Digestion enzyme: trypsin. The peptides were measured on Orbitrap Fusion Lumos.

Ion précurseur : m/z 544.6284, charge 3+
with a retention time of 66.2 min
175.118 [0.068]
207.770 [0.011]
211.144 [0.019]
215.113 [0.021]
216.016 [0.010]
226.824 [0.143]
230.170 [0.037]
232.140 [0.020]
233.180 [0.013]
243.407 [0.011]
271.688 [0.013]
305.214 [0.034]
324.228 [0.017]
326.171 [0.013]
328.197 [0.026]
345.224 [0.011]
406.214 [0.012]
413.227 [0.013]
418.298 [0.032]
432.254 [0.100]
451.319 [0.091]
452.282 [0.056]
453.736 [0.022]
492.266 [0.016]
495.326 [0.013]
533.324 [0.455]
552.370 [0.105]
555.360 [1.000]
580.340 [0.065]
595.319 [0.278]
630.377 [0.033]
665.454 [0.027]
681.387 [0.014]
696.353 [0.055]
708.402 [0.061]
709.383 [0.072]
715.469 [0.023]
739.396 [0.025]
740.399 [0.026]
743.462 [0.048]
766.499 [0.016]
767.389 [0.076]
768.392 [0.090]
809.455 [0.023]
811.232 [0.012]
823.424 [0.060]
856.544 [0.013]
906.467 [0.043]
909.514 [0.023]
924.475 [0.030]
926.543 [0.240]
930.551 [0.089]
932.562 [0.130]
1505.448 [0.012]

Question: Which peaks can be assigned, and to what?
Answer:
y1 +R	175.118
y4 +GSI	432.254
y5 +Y	595.319
y6 +I	708.402
y7 +T	809.455
b1 +(tmtpro)-F	452.282
b3 +AG	580.340
b4 +E	709.383
b5 +N	823.424
b6 +T	924.475
y8-NH3²⁺	453.736
b6-H2O	906.467
a2	495.326
a4	681.387
tag ion	305.214

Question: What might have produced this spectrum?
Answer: (tmtpro)-FAGENTIYGSIR
Probability correct: 95%

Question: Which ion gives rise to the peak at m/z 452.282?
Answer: The peak at m/z 452.282 belongs to b1, i.e. the first residue (F), charge 1+.

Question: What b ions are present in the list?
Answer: b1, b3, b4, b5 and b6.

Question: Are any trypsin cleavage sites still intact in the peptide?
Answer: Missed cleavages: none.

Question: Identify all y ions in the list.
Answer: y1, y4, y5, y6 and y7.